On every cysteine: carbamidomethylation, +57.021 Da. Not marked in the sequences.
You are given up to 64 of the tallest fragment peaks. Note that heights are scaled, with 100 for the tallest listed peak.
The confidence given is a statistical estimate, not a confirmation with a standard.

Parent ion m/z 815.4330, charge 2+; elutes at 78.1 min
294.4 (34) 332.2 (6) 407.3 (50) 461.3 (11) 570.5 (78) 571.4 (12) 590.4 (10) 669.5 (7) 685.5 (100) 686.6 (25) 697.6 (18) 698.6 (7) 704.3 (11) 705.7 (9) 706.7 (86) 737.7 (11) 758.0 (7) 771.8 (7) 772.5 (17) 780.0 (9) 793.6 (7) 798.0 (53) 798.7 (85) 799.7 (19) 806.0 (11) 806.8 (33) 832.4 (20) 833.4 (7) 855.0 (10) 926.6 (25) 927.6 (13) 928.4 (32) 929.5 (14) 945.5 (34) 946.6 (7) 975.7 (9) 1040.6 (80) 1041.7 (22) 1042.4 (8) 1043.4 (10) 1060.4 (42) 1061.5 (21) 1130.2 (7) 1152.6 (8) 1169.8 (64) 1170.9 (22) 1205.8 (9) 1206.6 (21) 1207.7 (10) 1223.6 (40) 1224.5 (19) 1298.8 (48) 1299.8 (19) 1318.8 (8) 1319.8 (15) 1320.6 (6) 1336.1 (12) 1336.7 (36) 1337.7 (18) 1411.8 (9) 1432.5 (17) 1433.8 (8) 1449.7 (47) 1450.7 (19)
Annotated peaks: y5 = 685.5 | y11²⁺ = 706.7 | y6 = 798.7 | y8 = 1040.6 | y4 = 570.5 | y9 = 1169.8 | y3 = 407.3 | y10 = 1298.8 | b12 = 1449.7 | b9 = 1060.4 | b10 = 1223.6 | b11 = 1336.7 | y2 = 294.4 | b8 = 945.5 | precursor-H2O²⁺ = 806.8 | y7 = 926.6 | y5 isotope = 686.6 | y8 isotope = 1041.7 | y9 isotope = 1170.9 | b10-NH3 = 1206.6 | b9 isotope = 1061.5 | b7 = 832.4 | b10 isotope = 1224.5 | b12 isotope = 1450.7 | y10 isotope = 1299.8 | y6 isotope = 799.7 | b11 isotope = 1337.7 | y11-H2O²⁺ = 697.6 | b11-NH3 = 1319.8 | y4 isotope = 571.4 | b4 = 461.3 | b6 = 704.3 | b10-NH3 isotope = 1207.7 | b5 = 590.4 | y12²⁺ = 780.0 | y11 = 1411.8 | b9-H2O = 1042.4 | b11-H2O = 1318.8 | y9-NH3 = 1152.6 | b8 isotope = 946.6 | b7 isotope = 833.4 | b3 = 332.2 | b11-NH3 isotope = 1320.6
Candidate peptides:
#1 AFLEENQLDYIIR[Label:13C(6)] | 0.99
Chemical formula: C68[13C]6H114N18O23
Calculated mass: 1628.8506 Da
Mass error: +0.5 ppm
Matched intensity: 82%
Bonds covered: 12 of 12
Precursor neutral mass: 1628.851 Da
Residues the ladder does not order: none

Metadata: The sample material stems from Mus musculus. Recorded for this sample: strain: TtT/GF; material: cultured cells; silac mix: vehicle (light) and SB431542 TGFβ receptor I inhibitor (heavy); fraction: fraction 3. The enzyme used for digestion was trypsin. Instrument | LTQ Orbitrap. Fragment tolerance: 0.5 m/z.